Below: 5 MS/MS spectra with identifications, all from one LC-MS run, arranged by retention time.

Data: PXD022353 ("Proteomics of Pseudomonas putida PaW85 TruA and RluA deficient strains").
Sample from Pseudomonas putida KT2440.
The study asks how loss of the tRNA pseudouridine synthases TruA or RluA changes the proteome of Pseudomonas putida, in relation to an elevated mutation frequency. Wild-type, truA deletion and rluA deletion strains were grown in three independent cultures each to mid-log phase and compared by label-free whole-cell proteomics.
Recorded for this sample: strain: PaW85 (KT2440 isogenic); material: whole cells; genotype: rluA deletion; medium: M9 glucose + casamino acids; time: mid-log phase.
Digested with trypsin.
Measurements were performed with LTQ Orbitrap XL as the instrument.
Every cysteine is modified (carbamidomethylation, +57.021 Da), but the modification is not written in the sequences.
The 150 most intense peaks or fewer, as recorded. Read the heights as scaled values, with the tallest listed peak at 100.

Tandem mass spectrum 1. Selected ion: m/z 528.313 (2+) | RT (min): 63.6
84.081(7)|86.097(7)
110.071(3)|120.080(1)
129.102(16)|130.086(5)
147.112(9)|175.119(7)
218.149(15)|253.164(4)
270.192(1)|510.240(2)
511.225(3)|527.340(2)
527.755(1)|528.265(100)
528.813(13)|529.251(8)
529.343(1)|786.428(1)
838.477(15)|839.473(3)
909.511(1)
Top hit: LRPGSVLDAK
Posterior probability: 90%
Formula: C46H82N14O14
Share of listed intensity explained: 37%
Species: Pseudomonas putida
Precursor neutral mass: 1054.611 Da
Fragment annotation: K-NH3 immonium 84.08, L/I immonium 86.10, y1-H2O 129.10, y1-NH3 130.09, y1 147.11, y2 218.15, b2-NH3 253.16, b2 270.19, y8 786.43, b8 838.48, b8 13C 839.47, b9 909.51

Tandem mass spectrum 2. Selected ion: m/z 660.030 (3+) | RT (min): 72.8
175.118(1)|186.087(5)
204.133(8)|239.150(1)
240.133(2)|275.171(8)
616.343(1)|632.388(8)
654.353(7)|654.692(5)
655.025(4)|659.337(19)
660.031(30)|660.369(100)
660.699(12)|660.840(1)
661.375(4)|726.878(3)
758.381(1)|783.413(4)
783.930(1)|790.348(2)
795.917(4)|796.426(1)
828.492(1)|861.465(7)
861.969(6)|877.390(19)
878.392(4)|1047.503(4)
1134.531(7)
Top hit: KQGVIAASSGNHGQALALAGK
Posterior probability: 90%
Formula: C84H144N28O27
Share of listed intensity explained: 34%
Species: Pseudomonas putida
Precursor neutral mass: 1977.068 Da
Fragment annotation: int(QG) 186.09, y2 204.13, b2-H2O 239.15, b2-NH3 240.13, y3 275.17, p-NH3 3+ 654.35, p-NH3 3+ 13C 654.69, p-NH3 3+ 13C2 655.03, p 3+ 660.03, y16 2+ 726.88, y17 2+ 783.41, b17 2+ 795.92, y9 828.49, y19 2+ 861.47, y19 2+ 13C 861.97

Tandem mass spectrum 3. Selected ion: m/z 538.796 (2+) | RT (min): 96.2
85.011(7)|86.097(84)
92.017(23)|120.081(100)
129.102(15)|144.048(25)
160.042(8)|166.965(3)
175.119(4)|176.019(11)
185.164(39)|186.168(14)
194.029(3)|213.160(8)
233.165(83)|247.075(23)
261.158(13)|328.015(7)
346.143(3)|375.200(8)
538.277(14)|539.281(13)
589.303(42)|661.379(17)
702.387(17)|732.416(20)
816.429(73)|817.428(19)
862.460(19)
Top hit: FINLSQAQR
Posterior probability: 98%
Formula: C47H77N15O14
Share of listed intensity explained: 62%
Species: Pseudomonas putida
Precursor neutral mass: 1075.577 Da
Fragment annotation: L/I immonium 86.10, F immonium 120.08, y1 175.12, a2 233.17, b2 261.16, b3 375.20, y5 589.30, y6 702.39, y7 816.43, y7 13C 817.43

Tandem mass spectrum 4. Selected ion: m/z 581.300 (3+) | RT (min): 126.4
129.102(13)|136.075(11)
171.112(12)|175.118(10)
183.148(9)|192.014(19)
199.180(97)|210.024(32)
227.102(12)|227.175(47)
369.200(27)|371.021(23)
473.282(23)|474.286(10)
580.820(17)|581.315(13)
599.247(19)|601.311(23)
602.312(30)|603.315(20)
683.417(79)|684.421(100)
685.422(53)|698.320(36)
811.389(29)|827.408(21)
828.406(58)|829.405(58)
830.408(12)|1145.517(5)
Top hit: LIVAAEGNYLVDDHGR
Posterior probability: 90%
Formula: C76H120N22O25
Share of listed intensity explained: 31%
Species: Pseudomonas putida
Precursor neutral mass: 1740.878 Da
Fragment annotation: Y immonium 136.08, y1 175.12, a2 199.18, b2 227.18, y3 369.20, y5 599.25, y6 698.32, y7 811.39, y10 1145.52

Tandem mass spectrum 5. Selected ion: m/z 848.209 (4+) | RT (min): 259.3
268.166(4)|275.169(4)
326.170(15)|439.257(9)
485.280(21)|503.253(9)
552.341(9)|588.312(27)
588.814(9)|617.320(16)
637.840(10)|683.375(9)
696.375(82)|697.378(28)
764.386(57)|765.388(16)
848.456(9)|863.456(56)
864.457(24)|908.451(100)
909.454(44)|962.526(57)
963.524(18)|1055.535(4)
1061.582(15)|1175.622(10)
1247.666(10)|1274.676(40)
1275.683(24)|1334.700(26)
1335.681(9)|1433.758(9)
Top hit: RLGASPNPDPLGVPDILLMVSDAVVVFDNLAGK
Posterior probability: 90%
Formula: C152H249N39O46S
Share of listed intensity explained: 95%
Species: Pseudomonas putida
Precursor neutral mass: 3388.807 Da
Fragment annotation: int(PLG) 268.17, y3 275.17, int(DPL) 326.17, b5 485.28, b10 2+ 503.25, b12 2+ 588.31, b12 2+ 13C 588.81, y6 617.32, b13 2+ 637.84, int(PDILLM) 683.38, b7 696.38, b7 13C 697.38, y7 764.39, y7 13C 765.39, y8 863.46, y8 13C 864.46, b9 908.45, b9 13C 909.45, y9 962.53, y9 13C 963.52, y10 1061.58, b12 1175.62, y12 1247.67, b13 1274.68, b13 13C 1275.68, y13 1334.70, y14 1433.76